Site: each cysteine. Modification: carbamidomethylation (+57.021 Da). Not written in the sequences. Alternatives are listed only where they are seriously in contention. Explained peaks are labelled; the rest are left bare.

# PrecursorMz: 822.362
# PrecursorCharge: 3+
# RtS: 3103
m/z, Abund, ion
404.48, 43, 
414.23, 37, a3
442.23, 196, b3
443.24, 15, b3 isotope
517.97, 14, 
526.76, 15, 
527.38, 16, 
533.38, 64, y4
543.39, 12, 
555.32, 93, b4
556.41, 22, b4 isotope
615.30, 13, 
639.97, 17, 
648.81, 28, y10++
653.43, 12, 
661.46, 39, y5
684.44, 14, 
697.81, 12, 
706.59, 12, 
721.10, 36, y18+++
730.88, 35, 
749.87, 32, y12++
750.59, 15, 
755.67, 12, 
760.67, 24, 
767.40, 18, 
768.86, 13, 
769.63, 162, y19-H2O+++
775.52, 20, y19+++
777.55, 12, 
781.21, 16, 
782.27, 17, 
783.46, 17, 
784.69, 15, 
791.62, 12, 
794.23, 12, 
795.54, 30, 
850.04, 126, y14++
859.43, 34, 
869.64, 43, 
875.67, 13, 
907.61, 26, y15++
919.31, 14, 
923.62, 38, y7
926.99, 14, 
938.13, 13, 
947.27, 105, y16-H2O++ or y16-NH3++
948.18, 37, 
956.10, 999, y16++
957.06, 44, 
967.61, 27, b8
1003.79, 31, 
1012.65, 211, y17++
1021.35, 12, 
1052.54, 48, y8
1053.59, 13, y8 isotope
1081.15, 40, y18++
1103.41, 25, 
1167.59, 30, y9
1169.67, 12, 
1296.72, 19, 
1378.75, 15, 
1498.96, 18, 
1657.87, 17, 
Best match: [+27.9949]-IYHLPDAESDEDEDFKEQTR
Assignment confidence: 0.85
Other candidates: n/a
Formula: C105H153N27O42
Theoretical neutral mass: 2464.0666 Da
Explained intensity: 75%
Bonds covered: 13 of 19
Measured neutral mass: 2464.064 Da

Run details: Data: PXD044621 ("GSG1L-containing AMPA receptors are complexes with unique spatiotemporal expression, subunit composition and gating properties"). The analysed material came from Rattus norvegicus. Affinity purification from solubilized rat brain membranes; SDS-PAGE, silver stain, lanes cut in two, in-gel trypsin digestion; nano-LC C18 reversed phase, Orbitrap Elite, positive ESI, CID top-10 data-dependent acquisition. Recorded for this sample: material: brain membranes; extract: affinity purified protein complexes, in-gel tryptic digest. Cleavage enzyme: trypsin. MS/MS acquired on LTQ Orbitrap Elite. The fragment scans are low resolution (about ±0.5 m/z).